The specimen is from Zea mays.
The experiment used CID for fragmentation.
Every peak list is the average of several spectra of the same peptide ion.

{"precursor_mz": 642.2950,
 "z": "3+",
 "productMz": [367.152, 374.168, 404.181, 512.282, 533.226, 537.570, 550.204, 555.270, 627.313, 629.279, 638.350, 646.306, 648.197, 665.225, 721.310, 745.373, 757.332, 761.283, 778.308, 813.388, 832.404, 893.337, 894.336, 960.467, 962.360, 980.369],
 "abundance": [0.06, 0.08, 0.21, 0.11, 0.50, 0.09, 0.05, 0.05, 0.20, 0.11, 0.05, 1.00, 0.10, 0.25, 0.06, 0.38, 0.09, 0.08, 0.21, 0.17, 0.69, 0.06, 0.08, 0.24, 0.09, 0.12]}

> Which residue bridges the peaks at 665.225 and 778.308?
The difference is 113.083, which corresponds to leucine or isoleucine (L/I), residue mass 113.084.

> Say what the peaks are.
| m/z | ion |
|---|---|
| 404.18 | y3 |
| 533.23 | y4 |
| 646.31 | y5 |
| 745.37 | y6 |
| 832.40 | y7 |
| 665.23 | b5 |
| 778.31 | b6 |
| 893.34 | b7 |
| 980.37 | b8 |
| 629.28 | y5-NH3 |
| 648.20 | b5-NH3 |
| 761.28 | b6-NH3 |
| 962.36 | b8-H2O |
| 550.20 | int(C[Carbamidomethyl]FNQ) |

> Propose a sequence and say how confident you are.
  DC[Carbamidomethyl]FNQIDSLSVLEDNR, probability 99%

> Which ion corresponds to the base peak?
m/z 646.306, ion y5, the last 5 residues (LEDNR), charge 1+.